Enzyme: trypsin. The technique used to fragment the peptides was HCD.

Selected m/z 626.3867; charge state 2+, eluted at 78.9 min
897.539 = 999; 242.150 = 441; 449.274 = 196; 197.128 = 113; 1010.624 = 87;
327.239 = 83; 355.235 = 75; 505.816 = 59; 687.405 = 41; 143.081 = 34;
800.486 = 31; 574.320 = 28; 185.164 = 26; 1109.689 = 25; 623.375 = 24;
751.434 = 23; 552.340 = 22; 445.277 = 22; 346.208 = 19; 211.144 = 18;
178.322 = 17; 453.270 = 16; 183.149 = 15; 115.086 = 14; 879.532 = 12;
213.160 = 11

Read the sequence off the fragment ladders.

Precursor at m/z 626.3867 and 2+, hence neutral mass 1250.759 Da.

y series | from C-terminus | start H2O + H+ (19.018):
y 346.208: +327.190 = a gap of unknown composition
y 445.277: +99.069 = V
y 574.320: +129.043 = E
y 687.405: +113.085 = L/I
y 800.486: +113.081 = L/I
y 897.539: +97.053 = P
y 1010.624: +113.085 = L/I
y 1109.689: +99.065 = V
What remains between the final y ion and the whole peptide (MH+)? 142.08 = tentatively A + A

For the b series, read from the N-terminus and start from a proton (1.007):
b2 143.081: +142.074 = tentatively A + A
b3 242.150: +99.069 = V
b4 355.235: +113.085 = L/I

These steps get as far as [142.074 Da]VLPLLEV[327.190 Da], leaving the gaps open. L = Leu or Ile.

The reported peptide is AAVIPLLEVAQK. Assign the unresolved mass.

Gap 142.074 -> AA (142.074)
Gap 327.190 -> AQK (327.191)
Its calculated mass is 1250.760 Da, and the precursor gives 1250.759.

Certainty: 99%
Annotation: 115.086 = a2, 143.081 = b2, 183.149 = internal-IP-CO, 185.164 = internal-VI-CO, 211.144 = internal-IP, 213.160 = internal-VI, 242.150 = b3, 327.239 = a4, 346.208 = y3, 355.235 = b4, 445.277 = y4, 449.274 = y8²⁺, 453.270 = internal-PLLE, 505.816 = y9²⁺, 552.340 = internal-PLLEV, 574.320 = y5, 623.375 = internal-PLLEVA, 687.405 = y6, 800.486 = y7, 879.532 = y8-H2O, 897.539 = y8, 1010.624 = y9, 1109.689 = y10